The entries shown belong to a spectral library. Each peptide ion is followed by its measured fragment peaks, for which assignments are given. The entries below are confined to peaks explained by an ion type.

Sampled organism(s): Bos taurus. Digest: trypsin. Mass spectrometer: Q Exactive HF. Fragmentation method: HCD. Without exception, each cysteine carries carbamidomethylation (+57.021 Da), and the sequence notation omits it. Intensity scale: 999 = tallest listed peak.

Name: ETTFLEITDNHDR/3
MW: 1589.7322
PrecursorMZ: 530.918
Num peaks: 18
175.119 551 y1
203.102 210 a2
213.087 246 b2-H2O
271.128 194 y4²⁺
314.136 194 b3-H2O
379.162 320 y6²⁺
427.200 252 y3
435.707 601 y7²⁺
491.224 826 y8-H2O²⁺
500.228 571 y8²⁺
541.248 394 y4
556.768 668 y9²⁺
630.310 194 y10²⁺
656.281 562 y5
757.318 999 y6
834.431 272 b7
870.403 690 y7
999.452 348 y8
Estimated probability: 99%